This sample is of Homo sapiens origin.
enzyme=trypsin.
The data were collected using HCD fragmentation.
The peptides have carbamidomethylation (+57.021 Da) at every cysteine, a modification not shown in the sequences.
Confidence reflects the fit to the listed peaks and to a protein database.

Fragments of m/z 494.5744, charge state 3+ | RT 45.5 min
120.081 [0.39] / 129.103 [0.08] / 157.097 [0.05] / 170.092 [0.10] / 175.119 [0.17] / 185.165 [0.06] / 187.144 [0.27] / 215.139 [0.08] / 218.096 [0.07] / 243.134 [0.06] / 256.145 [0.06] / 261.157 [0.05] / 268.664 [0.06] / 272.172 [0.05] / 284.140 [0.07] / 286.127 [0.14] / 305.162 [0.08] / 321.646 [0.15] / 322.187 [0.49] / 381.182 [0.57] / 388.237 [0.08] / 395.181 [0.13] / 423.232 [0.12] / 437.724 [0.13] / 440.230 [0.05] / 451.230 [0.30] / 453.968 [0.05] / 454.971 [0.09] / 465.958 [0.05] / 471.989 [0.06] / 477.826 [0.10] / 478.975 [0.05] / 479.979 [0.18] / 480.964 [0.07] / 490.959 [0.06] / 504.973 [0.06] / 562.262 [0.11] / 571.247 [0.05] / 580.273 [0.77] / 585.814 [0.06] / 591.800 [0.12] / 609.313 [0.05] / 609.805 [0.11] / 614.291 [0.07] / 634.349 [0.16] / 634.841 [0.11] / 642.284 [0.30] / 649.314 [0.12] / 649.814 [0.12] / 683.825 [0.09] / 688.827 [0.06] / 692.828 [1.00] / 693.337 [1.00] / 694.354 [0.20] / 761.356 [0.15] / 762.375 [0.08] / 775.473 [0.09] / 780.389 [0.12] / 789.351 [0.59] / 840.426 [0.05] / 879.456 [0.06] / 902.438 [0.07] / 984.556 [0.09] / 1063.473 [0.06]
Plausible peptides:
  PSDRDAFLEEFR, very strong, 99%
Modifications: none
Molecular formula: C65H96N18O22
Theoretical neutral mass: 1480.6947 Da
Error: +4.5 ppm
Taxon: Homo sapiens
Measured neutral mass: 1480.701 Da
Peak assignments: {"692.828": "y11++", "580.273": "y4", "789.351": "b7", "322.187": "y2", "120.081": "Imm-F", "642.284": "b6", "451.230": "y3", "175.119": "y1", "761.356": "a7", "321.646": "b6++", "286.127": "b5++", "395.181": "b7++", "649.814": "y10++ isotope", "649.314": "y10++", "591.800": "y9++", "562.262": "y4-H2O", "683.825": "y11-H2O++", "305.162": "y2-NH3", "215.139": "LE-CO internal", "614.291": "a6", "902.438": "b8", "243.134": "LE internal", "571.247": "b5", "840.426": "y6", "157.097": "a2"}